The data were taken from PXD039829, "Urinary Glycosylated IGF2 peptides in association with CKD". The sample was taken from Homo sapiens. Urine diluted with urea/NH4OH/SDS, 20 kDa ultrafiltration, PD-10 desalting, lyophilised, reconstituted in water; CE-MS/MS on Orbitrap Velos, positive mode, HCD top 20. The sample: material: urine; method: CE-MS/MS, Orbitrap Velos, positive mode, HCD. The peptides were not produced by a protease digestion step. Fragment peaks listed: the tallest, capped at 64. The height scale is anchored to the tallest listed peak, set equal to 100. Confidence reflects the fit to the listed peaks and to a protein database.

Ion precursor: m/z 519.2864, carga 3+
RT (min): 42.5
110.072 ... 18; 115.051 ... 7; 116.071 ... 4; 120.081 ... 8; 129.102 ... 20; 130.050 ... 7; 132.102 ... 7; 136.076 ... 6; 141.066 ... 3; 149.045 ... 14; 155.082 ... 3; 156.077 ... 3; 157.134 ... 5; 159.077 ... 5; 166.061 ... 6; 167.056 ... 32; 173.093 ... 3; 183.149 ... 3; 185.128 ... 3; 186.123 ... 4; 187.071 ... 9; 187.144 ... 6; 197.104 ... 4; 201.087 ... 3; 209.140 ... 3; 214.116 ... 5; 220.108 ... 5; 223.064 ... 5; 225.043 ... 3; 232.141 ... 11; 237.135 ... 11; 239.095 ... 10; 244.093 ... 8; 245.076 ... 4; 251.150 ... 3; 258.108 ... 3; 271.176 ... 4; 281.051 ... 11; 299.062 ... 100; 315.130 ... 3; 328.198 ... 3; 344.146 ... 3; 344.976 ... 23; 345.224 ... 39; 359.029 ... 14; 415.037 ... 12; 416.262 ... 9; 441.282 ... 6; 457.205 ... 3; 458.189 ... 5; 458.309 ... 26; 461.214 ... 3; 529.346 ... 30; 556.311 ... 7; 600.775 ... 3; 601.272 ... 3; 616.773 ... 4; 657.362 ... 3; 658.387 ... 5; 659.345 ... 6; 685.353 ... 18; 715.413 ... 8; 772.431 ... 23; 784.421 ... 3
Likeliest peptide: KVNVDEVGGEALGRL
Posterior probability: 0.99
Elemental formula: C66H114N20O23
Calculated monoisotopic mass: 1554.8366 Da
Mass error: +0.5 ppm
Bonds covered: 10 of 14
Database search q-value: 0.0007
Taxon: Homo sapiens
Order taken from the database: K1-V4, G13-R14
Ions assigned: y1 at 132.102, y3 at 345.224, y4 at 458.309, y5 at 529.346, y6 at 658.387, y7 at 715.413, y8 at 772.431, b4 at 441.282, b5 at 556.311, b6 at 685.353, b7 at 784.421, y2-NH3 at 271.176, y3-NH3 at 328.198, a6 at 657.362, GGE internal at 244.093, GEA internal at 258.108, GGEA internal at 315.130, VDE internal at 344.146, NVDE internal at 458.189